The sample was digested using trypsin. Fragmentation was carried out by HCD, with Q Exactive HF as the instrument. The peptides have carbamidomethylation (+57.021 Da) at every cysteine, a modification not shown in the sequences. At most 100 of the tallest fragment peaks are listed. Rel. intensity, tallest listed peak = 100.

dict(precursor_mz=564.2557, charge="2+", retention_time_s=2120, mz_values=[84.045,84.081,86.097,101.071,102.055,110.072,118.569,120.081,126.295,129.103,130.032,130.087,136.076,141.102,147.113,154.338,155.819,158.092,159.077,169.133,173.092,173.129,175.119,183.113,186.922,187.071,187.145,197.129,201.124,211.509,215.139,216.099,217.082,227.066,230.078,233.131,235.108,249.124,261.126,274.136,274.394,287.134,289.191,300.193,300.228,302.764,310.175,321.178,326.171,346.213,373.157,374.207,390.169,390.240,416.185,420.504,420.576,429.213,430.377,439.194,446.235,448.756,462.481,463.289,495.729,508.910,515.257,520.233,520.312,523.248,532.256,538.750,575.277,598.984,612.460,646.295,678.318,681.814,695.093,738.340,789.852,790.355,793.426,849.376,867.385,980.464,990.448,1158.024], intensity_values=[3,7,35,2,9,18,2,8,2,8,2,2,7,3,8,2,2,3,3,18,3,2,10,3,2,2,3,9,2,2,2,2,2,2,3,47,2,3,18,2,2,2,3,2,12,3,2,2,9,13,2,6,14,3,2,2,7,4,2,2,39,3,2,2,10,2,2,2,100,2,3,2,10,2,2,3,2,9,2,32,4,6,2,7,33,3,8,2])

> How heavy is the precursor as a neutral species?
The value is 1126.497 Da, the product of (m/z − 1.00728) and 2.

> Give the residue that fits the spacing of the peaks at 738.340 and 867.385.
The observed gap, 129.045, agrees with the residue mass of glutamate (E), 129.043.

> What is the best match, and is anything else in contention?
M[Oxidation]LEYEPSSR
Confidence: near certain, 99%
Lower-ranked matches: none found

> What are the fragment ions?
84.05 Imm-E-H2O; 86.10 Imm-L/I; 102.06 Imm-E; 136.08 Imm-Y; 158.09 y1-NH3; 175.12 y1; 197.13 b2-CH4SO; 233.13 a2; 261.13 b2; 326.17 b3-CH4SO; 390.17 b3; 429.21 y4-NH3; 446.24 y4; 532.26 precursor-CH4SO^2; 575.28 y5; 738.34 y6; 849.38 y7-H2O; 867.39 y7; 980.46 y8

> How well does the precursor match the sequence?
The calculated m/z equals 564.2555; accordingly, the error equals +0.3 ppm.